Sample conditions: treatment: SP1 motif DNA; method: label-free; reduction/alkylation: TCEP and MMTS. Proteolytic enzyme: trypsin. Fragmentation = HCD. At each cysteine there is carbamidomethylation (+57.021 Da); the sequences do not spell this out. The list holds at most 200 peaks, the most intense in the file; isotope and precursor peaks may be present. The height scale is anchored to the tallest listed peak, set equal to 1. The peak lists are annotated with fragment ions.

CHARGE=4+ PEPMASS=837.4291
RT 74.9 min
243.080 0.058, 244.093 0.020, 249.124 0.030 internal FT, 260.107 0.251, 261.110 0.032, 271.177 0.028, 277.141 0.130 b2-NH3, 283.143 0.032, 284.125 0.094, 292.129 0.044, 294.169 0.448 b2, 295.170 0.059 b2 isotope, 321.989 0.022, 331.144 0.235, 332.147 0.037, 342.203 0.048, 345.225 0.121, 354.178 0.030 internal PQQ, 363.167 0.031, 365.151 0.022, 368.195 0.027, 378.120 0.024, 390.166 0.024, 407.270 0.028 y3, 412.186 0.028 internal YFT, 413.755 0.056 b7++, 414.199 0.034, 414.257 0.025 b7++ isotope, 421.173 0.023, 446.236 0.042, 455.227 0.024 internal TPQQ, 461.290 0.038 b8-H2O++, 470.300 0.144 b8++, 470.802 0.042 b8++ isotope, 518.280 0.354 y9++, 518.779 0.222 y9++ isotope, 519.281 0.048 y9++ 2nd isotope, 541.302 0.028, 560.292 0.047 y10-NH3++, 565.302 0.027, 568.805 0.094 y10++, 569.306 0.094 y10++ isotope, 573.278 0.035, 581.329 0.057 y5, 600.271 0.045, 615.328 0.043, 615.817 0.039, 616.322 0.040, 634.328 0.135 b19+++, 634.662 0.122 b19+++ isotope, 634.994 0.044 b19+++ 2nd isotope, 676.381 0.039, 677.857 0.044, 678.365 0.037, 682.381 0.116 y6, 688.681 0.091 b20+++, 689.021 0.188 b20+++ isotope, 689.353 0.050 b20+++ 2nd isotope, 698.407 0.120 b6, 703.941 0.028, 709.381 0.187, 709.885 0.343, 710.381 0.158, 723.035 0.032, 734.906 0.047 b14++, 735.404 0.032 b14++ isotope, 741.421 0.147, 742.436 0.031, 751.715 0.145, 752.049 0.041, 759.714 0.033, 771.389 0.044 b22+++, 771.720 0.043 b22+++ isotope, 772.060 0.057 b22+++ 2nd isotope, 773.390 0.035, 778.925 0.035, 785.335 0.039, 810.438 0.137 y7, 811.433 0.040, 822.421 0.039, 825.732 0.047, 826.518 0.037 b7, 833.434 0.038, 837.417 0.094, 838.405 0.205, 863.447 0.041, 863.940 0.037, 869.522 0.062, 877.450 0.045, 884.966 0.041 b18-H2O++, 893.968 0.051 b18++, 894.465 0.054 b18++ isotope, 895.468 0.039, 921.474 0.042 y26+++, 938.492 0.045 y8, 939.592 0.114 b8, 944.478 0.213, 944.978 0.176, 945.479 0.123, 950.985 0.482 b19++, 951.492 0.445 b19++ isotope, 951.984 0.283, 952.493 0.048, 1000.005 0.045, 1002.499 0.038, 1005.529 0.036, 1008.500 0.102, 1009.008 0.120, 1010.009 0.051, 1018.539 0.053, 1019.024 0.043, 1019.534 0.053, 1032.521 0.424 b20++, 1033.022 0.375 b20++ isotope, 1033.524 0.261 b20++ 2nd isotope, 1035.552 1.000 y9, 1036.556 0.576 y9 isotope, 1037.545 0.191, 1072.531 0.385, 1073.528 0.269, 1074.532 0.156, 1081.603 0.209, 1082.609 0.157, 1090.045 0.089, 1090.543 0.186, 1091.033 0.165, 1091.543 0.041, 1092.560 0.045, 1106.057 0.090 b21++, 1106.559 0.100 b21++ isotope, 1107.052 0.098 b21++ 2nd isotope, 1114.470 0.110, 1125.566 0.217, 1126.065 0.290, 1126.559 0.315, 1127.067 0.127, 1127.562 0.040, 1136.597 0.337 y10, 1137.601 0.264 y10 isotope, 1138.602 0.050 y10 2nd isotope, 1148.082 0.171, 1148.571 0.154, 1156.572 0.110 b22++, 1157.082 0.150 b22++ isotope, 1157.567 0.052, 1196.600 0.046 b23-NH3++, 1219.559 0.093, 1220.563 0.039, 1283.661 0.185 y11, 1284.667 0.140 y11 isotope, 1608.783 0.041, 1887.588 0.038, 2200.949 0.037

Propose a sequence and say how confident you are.
1. HRPPPIKLPSSSGNSSSGNYFTPQQTSSFLK, 99%

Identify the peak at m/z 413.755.
Ion b7++ is the peak at m/z 413.755: the first 7 residues (HRPPPIK), charge 2+.